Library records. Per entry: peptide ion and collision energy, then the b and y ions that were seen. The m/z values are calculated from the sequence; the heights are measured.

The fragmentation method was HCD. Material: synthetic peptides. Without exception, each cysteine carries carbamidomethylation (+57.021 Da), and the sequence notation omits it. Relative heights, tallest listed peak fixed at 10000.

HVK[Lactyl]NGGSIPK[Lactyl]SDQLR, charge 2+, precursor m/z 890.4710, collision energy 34
175.119 [1901] = y1+
237.135 [9067] = b2+
288.203 [340] = y2+
416.262 [3599] = y3+
437.251 [1349] = b3+
531.289 [436] = y4+
551.294 [1003] = b4+
608.315 [506] = b5+
618.321 [837] = y5+
665.337 [440] = b6+
752.369 [791] = b7+
818.437 [459] = y6+
865.453 [1228] = b8+
915.489 [9404] = y7+
1028.573 [984] = y8+
1115.605 [985] = y9+
1172.627 [1118] = y10+
1229.648 [3096] = y11+
1343.691 [5479] = y12+
1364.680 [432] = b12+
1543.807 [10000] = y13+
1642.876 [1058] = y14+

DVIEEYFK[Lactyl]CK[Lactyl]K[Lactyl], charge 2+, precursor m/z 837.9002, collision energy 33
215.103 [6714] = b2+
219.134 [6445] = y1+
328.187 [3425] = b3+
419.250 [10000] = y2+
457.229 [1981] = b4+
586.272 [2401] = b5+
728.837 [387] = b10++
749.335 [644] = b6+
896.404 [836] = b7+

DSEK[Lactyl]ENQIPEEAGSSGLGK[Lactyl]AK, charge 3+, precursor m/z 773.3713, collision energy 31
147.113 [6699] = y1+
203.066 [1622] = b2+
218.150 [2615] = y2+
332.109 [421] = b3+
410.232 [970] = y8++
418.266 [443] = y3+
452.188 [1665] = b7++
474.261 [1609] = y10++
475.287 [3672] = y4+
532.225 [3162] = b4+
557.257 [165] = b9++
588.372 [1390] = y5+
603.304 [1226] = y12++
645.393 [2559] = y6+
651.830 [10000] = y13++
661.268 [3228] = b5+
686.299 [529] = b11++
708.372 [1082] = y14++
732.425 [4175] = y7+
750.328 [1080] = b13++
775.310 [2308] = b6+
819.457 [4197] = y8+
829.423 [280] = y16++
876.479 [6533] = y9+
903.369 [6724] = b7+
947.516 [5151] = y10+
1016.453 [4209] = b8+
1076.558 [3977] = y11+
1086.501 [714] = b20++
1205.601 [2135] = y12+
1302.654 [5781] = y13+
1415.738 [158] = y14+

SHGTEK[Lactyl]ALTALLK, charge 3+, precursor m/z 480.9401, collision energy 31
147.113 [10000] = y1+
187.144 [1357] = y3++
225.098 [807] = b2+
260.197 [8853] = y2+
273.186 [202] = y5++
356.667 [327] = b6++
373.281 [3464] = y3+
392.185 [264] = b7++
444.318 [521] = y4+
499.251 [373] = b9++
512.210 [725] = b5+
545.366 [1328] = y5+
658.450 [608] = y6+
712.326 [398] = b6+
729.487 [572] = y7+
783.363 [1011] = b7+
896.447 [40] = b8+

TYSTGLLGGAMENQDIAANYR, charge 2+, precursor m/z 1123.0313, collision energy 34
175.119 [4375] = y1+
265.118 [1131] = b2+
338.182 [1080] = y2+
452.225 [2244] = y3+
510.219 [1205] = b5+
523.262 [2087] = y4+
594.299 [2598] = y5+
707.383 [3113] = y6+
822.410 [1532] = y7+
1064.512 [2871] = y9+
1324.595 [2573] = y11+
1395.632 [2708] = y12+
1452.654 [2377] = y13+
1509.675 [10000] = y14+
1622.759 [3708] = y15+

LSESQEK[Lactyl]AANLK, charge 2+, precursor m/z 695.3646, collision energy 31
147.113 [6411] = y1+
201.123 [8247] = b2+
260.197 [6084] = y2+
330.166 [10000] = b3+
374.240 [1871] = y3+
417.198 [2283] = b4+
437.711 [742] = b7++
445.277 [5508] = y4+
473.230 [3071] = b8++
516.314 [6187] = y5+
530.785 [1772] = y9++
622.312 [1791] = b11++
674.299 [778] = b6+
716.430 [8569] = y6+
845.473 [7031] = y7+
973.531 [2291] = y8+
1060.563 [3706] = y9+
1189.606 [3132] = y10+
1243.616 [299] = b11+
1276.638 [2539] = y11+

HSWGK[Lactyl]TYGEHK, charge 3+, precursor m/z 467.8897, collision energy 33
147.113 [2163] = y1+
225.098 [10000] = b2+
235.622 [357] = y4++
284.172 [6934] = y2+
317.153 [1501] = y5++
334.661 [550] = b5++
367.677 [444] = y6++
385.185 [1317] = b6++
411.178 [2123] = b3+
413.214 [840] = y3+
468.199 [1063] = b4+
470.236 [7900] = y4+
496.246 [385] = y8++
633.299 [7129] = y5+
668.315 [3494] = b5+
734.347 [6123] = y6+
769.363 [994] = b6+
991.484 [1230] = y8+

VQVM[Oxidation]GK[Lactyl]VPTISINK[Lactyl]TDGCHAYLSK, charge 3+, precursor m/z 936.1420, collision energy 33
147.113 [1355] = y1+
228.134 [10000] = b2+
234.145 [2061] = y2+
327.203 [2986] = b3+
347.229 [1553] = y3+
474.238 [668] = b4+
510.292 [1827] = y4+
531.260 [191] = b5+
581.329 [1509] = y5+
718.388 [1332] = y6+
731.376 [2253] = b6+
830.444 [1664] = b7+
935.440 [419] = y8+
936.493 [4363] = b16++

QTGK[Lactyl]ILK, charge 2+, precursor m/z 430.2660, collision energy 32
147.113 [10000] = y1+
230.114 [478] = b2+
260.197 [5850] = y2+
287.135 [2148] = b3+
287.202 [156] = y4++
315.713 [535] = y5++
366.237 [259] = y6++
373.281 [4189] = y3+
487.251 [113] = b4+
573.397 [740] = y4+
600.335 [207] = b5+
630.419 [4829] = y5+
713.419 [384] = b6+
731.466 [1425] = y6+

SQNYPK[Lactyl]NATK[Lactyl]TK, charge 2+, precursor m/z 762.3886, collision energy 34
147.113 [6133] = y1+
216.098 [6123] = b2+
248.160 [658] = y2+
330.141 [3293] = b3+
448.277 [1133] = y3+
493.204 [999] = b4+
516.290 [2382] = y8++
549.324 [715] = y4+
620.361 [612] = y5+
734.404 [2191] = y6+
1031.573 [10000] = y8+
1194.636 [1803] = y9+
1308.679 [1414] = y10+

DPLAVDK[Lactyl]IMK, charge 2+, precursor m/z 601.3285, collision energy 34
147.113 [1077] = y1+
213.087 [4451] = b2+
278.153 [1592] = y2+
326.171 [4302] = b3+
391.237 [1307] = y3+
397.208 [2522] = b4+
403.228 [59] = y6++
496.277 [417] = b5+
543.815 [515] = y9++
591.353 [1941] = y4+
611.304 [116] = b6+
706.380 [3525] = y5+
805.449 [6011] = y6+
811.420 [314] = b7+
876.486 [10000] = y7+
924.504 [147] = b8+
989.570 [3574] = y8+
1086.623 [63] = y9+

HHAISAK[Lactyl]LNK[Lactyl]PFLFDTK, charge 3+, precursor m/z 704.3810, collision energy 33
147.113 [2883] = y1+
248.160 [3599] = y2+
275.125 [3301] = b2+
346.162 [1038] = b3+
363.187 [1057] = y3+
409.219 [3401] = b7++
459.246 [1512] = b4+
510.256 [2120] = y4+
617.315 [1429] = b6+
622.841 [800] = b10++
623.340 [3933] = y5+
770.408 [1387] = y6+
817.432 [2927] = b7+
867.461 [10000] = y7+
930.516 [1515] = b8+
1044.558 [1523] = b9+
1067.577 [1232] = y8+
1181.620 [1451] = y9+
1244.675 [866] = b10+

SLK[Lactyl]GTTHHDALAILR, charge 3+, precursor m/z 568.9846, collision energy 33
175.119 [2751] = y1+
201.123 [1632] = b2+
288.203 [561] = y2+
401.239 [1113] = b3+
401.287 [463] = y3+
454.769 [2113] = y8++
472.324 [1317] = y4+
523.299 [2070] = y9++
560.773 [182] = b10++
573.823 [997] = y10++
585.408 [958] = y5+
624.346 [831] = y11++
652.857 [7803] = y12++
656.445 [2595] = y6+
752.915 [10000] = y13++
771.472 [4080] = y7+
809.457 [191] = y14++
908.531 [4612] = y8+
1045.590 [842] = y9+
1146.638 [301] = y10+